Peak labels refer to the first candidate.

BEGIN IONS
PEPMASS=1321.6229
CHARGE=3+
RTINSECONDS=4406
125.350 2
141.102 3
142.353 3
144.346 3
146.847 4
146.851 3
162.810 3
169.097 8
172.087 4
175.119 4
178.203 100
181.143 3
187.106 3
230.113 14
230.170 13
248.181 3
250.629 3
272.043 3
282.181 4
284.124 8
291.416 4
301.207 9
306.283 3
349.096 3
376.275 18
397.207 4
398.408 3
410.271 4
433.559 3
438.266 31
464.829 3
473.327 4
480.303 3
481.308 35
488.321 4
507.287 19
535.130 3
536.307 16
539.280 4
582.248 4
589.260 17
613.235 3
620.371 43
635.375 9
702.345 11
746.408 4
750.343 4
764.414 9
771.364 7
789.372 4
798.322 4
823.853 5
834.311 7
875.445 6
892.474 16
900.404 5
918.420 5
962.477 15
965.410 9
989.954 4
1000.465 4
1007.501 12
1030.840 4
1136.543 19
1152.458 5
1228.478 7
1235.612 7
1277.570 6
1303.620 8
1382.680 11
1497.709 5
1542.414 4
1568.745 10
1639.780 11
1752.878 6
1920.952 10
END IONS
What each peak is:
376.28  y1 +K(+229.16)
536.31  y2 +C(+57.02)
635.38  y3 +V
764.41  y4 +E
892.47  y5 +Q
1007.50  y6 +D
1136.54  y7 +E
1235.61  y8 +V
1382.68  y9 +F
1497.71  y10 +D
1568.75  y11 +A
1639.78  y12 +A
1752.88  y13 +I
1920.95  y15 +PA
301.21  b1 +(+229.16)-A
438.27  b2 +H
589.26  b3 +C(+47.98)
702.35  b4 +L
789.37  b5 +S
918.42  b6 +E
823.85  b12^2
965.41  b15^2 +PAD
746.41  y4-18
875.45  y5-17
771.36  b5-18
900.40  b6-18
410.27  a2
141.10  PA-28 internal
169.10  PA internal
282.18  LPA internal
284.12  PAD internal
397.21  PADL internal
539.28  PAIAAD internal
230.17  intact tag
Putative IDs:
  (+229.16)-AHC(+47.98)LSEVEHDTM(+15.99)PADLPAIAADFVEDQEVC(+57.02)K(+229.16): 0.90
Modifications: a TMT 6/10/11-plex tag on the N-terminus, trioxidation on C3, oxidation on M12, carbamidomethylation on C30 and a TMT 6/10/11-plex tag on K31
Molecular formula: C162[13C]8H266N40[15N]2O60S3
Error: +1.1 ppm
Explained intensity: 47%
Protein's organism: Mus musculus
Measured neutral mass: 3961.847 Da
Residues the ladder does not order: V7-M12, P13-D15, P17-A18

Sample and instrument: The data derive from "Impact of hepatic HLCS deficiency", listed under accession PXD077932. Origin (species): Mus musculus. Conditions of this sample: run type: fraction series; material: liver; genotype: Hlcs floxed; time: 24 h fasted; tmt mix: eGFP-injected control and iCre-injected Hlcs liver knockout; fraction: 20. Enzymatic digestion was performed using trypsin. How were the spectra acquired? On Orbitrap Fusion Lumos, using HCD.